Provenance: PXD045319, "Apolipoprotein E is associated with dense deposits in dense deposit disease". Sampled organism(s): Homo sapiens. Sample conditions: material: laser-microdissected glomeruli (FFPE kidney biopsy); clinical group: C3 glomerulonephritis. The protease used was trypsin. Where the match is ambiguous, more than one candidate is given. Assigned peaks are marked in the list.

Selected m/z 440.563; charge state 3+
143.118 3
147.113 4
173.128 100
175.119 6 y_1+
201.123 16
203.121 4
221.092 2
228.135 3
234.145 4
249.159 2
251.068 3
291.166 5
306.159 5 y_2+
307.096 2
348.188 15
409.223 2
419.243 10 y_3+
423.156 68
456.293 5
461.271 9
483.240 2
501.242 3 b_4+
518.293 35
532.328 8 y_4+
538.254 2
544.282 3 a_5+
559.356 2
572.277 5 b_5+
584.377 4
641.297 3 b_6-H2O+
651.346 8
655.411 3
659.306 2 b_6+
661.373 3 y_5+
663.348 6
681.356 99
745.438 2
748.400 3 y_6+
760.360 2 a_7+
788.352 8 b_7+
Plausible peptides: {"NRETASELLMR": "fairly high"}
Calculated mass: 1318.6663 Da; Intensity explained: 13%; Backbone bonds with an ion: 7 of 10; Protein: Spectrin beta chain, non-erythrocytic 1 (SPTBN1, Q01082); Position in protein: 1260-1270; Taxon: Homo sapiens; Observed mass: 1318.667 Da; Order not shown by the fragments: N1-T4
Likely also present: SLYGLGGSK, charge 2, m/z 441.24; its peaks: y_1+ 147.113, b_2+ 201.123, y_2+ 234.145, y_3+ 291.166, y_4+ 348.188, y_5+ 461.271, y_6+ 518.293, y_7+ 681.356